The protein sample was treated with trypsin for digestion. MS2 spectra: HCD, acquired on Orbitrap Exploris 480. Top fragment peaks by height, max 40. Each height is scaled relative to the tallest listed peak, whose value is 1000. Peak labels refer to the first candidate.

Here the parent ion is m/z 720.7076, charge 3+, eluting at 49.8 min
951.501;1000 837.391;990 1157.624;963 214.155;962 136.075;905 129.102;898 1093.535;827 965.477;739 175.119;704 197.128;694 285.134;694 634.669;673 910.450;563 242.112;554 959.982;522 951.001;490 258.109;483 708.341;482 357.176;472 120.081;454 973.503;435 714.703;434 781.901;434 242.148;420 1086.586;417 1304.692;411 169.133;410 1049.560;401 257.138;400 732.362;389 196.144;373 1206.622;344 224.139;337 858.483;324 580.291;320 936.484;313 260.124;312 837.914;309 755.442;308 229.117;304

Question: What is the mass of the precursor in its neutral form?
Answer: Mass (neutral) 2159.101 Da, computed as (m/z − 1.00728) × 3.

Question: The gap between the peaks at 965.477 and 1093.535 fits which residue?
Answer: Taking the difference yields 128.058, in agreement with glutamine (Q), residue mass 128.059.

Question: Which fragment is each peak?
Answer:
y1	175.119
y5	708.341
y6	837.391
y7	965.477
y8	1093.535
y9	1206.622
y11^2+	732.362
y12^2+	781.901
y14^2+	910.450
y15^2+	959.982
b2	242.148
b2-H2O	224.139
b8-H2O	936.484
b9-H2O	1049.560
a2	214.155
precursor-H2O^3+	714.703
int. VE	229.117
int. EQ	258.109
int. VEQ	357.176
imm(Y)	136.075

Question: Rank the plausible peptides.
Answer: QLVEQVEQIQKEQNYQR
Match probability: 99%
Also possible: none
Probable co-eluting peptide: HFALDAAATVAAQR (2+, m/z 721.38): b2 285.134, y9 858.483, y10 973.503, y11 1086.586, y12 1157.624, y13 1304.692